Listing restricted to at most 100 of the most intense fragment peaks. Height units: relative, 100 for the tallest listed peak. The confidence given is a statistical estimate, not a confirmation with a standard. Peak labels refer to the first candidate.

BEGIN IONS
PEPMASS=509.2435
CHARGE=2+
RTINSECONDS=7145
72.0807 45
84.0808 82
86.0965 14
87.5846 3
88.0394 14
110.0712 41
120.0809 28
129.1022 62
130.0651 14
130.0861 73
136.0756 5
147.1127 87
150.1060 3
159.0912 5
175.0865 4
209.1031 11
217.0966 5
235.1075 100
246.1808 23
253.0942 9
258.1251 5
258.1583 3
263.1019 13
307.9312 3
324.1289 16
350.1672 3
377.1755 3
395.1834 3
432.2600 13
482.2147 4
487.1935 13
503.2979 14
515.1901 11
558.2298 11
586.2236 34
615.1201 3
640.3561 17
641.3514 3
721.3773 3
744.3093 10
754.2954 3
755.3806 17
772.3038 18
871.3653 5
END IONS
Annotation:
imm(V)	72.08
imm(K-NH3)	84.08
a_1	88.04
imm(H)	110.07
imm(F)	120.08
y_1-H2O	129.10
y_1-NH3	130.09
y_1	147.11
imm(W)	159.09
internal-HA	209.10
a_2	235.11
y_2	246.18
internal-DH	253.09
internal-AW	258.13
b_2	263.10
internal-DHA	324.13
internal-HAW	395.18
y_3	432.26
a_4	487.19
y_4	503.30
b_4	515.19
a_5	558.23
b_5	586.22
y_5	640.36
a_6	744.31
b_6-H2O	754.30
y_6	755.38
b_6	772.30
b_7	871.37
Candidates, best first:
#1 DFDHAWVK (very high)
Formula: C48H64N12O13
Theoretical neutral mass: 1016.4716 Da
Explained intensity: 91%
Cleavages seen: 6 of 7
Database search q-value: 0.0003
Precursor neutral mass: 1016.472 Da

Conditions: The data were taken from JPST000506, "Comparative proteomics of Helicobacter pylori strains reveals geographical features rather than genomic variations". Recorded for this sample: organism: Helicobacter pylori. Proteolysis: trypsin.